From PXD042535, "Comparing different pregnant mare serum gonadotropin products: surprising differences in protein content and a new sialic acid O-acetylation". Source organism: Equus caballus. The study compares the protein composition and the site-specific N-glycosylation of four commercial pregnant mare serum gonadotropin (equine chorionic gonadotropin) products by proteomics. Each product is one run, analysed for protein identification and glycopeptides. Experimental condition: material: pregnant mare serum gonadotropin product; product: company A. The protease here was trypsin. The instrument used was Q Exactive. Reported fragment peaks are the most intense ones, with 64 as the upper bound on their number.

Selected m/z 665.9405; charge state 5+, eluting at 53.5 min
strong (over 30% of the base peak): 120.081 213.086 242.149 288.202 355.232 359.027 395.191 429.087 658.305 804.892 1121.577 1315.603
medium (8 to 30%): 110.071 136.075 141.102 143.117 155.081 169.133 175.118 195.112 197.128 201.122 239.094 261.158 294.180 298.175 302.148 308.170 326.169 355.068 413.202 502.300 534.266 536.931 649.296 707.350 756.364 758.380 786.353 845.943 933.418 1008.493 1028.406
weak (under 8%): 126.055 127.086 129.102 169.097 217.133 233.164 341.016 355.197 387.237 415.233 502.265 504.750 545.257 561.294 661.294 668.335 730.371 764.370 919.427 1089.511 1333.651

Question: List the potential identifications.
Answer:
#1 GPFLPDHMLLPDISLAPPVPEGVFHDMDLR	firm, 99%

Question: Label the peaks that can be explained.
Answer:
110.07 → Imm-H
120.08 → Imm-F
127.09 → a2
141.10 → internal-AP-CO
155.08 → b2
169.10 → internal-AP
169.13 → internal-PV-CO
175.12 → y1
195.11 → internal-PP
197.13 → internal-PV
201.12 → internal-IS
213.09 → internal-PD
233.16 → internal-FL-CO
261.16 → internal-FL
288.20 → y2
294.18 → internal-PPV
302.15 → b3
326.17 → internal-LPD
387.24 → a4
413.20 → internal-PDIS
415.23 → b4
504.75 → b9++
534.27 → y4
536.93 → y14+++
545.26 → y9++
561.29 → b10++
649.30 → y5
658.31 → y11++
707.35 → internal-PFLPDH
756.36 → y13++
758.38 → b14-H2O++
764.37 → b7
786.35 → y6
804.89 → y14++
933.42 → y7
1008.49 → b9
1089.51 → y9
1121.58 → b10
1315.60 → y11
1333.65 → b12

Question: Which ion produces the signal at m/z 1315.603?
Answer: The peak at m/z 1315.603 is assigned to y11, which represents the last 11 residues (PEGVFHDMDLR), charge 1+.

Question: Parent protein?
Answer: Inter-alpha-trypsin inhibitor heavy chain 4 (ITIH4, A0A3Q2H3F6), residues 739 to 768.